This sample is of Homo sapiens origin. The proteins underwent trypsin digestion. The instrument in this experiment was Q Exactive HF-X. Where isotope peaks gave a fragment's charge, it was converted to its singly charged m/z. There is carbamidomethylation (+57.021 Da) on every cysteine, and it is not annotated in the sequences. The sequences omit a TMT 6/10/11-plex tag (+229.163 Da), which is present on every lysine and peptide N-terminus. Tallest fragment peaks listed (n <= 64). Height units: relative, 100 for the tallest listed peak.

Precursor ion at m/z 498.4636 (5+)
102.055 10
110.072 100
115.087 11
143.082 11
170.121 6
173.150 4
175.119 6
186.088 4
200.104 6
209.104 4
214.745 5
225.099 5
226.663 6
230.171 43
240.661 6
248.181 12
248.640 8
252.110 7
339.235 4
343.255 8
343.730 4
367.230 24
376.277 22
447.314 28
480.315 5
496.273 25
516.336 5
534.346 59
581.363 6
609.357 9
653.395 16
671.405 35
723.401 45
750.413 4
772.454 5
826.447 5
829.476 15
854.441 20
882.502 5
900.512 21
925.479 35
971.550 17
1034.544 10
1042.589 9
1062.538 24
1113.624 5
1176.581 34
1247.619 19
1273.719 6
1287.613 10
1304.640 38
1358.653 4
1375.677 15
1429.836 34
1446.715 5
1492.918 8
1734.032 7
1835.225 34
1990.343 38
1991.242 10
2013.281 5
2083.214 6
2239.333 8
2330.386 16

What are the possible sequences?
HELNMAHNAGAAAAAGTHSAK (confidence 99%)

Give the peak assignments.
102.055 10 immonium E
110.072 100 immonium H
115.087 11 internal-AA-CO
143.082 11 internal-AA
170.121 6 ?
173.150 4 ?
175.119 6 ?
186.088 4 internal-NA
200.104 6 internal-AGA
209.104 4 internal-AH
214.745 5 ?
225.099 5 internal-HS
226.663 6 ?
230.171 43 cleaved tag
240.661 6 ?
248.181 12 ?
248.640 8 b2²⁺
252.110 7 internal-HN
339.235 4 a1
343.255 8 ?
343.730 4 ?
367.230 24 b1
376.277 22 y1
447.314 28 y2
480.315 5 ?
496.273 25 b2
516.336 5 y3-H2O
534.346 59 y3
581.363 6 a3
609.357 9 b3
653.395 16 y4-H2O
671.405 35 y4
723.401 45 b4
750.413 4 ?
772.454 5 y5
826.447 5 a5
829.476 15 y6
854.441 20 b5
882.502 5 y7-H2O
900.512 21 y7
925.479 35 b6
971.550 17 y8
1034.544 10 a7
1042.589 9 y9
1062.538 24 b7
1113.624 5 y10
1176.581 34 b8
1247.619 19 b9
1273.719 6 ?
1287.613 10 b10-NH3
1304.640 38 b10
1358.653 4 b11-NH3
1375.677 15 b11
1429.836 34 ?
1446.715 5 b12
1492.918 8 ?
1734.032 7 ?
1835.225 34 ?
1990.343 38 ?
1991.242 10 ?
2013.281 5 ?
2083.214 6 ?
2239.333 8 ?
2330.386 16 ?

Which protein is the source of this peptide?
AT-rich interactive domain-containing protein 1B (ARID1B, Q8NFD5), residues 80 to 100.

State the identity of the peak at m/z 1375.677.
Identity of m/z 1375.677: b11 - the first 11 residues (HELNMAHNAGA), charge 1+.

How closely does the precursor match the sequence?
Taking 498.4634 as the calculated m/z, the error equals +0.4 ppm.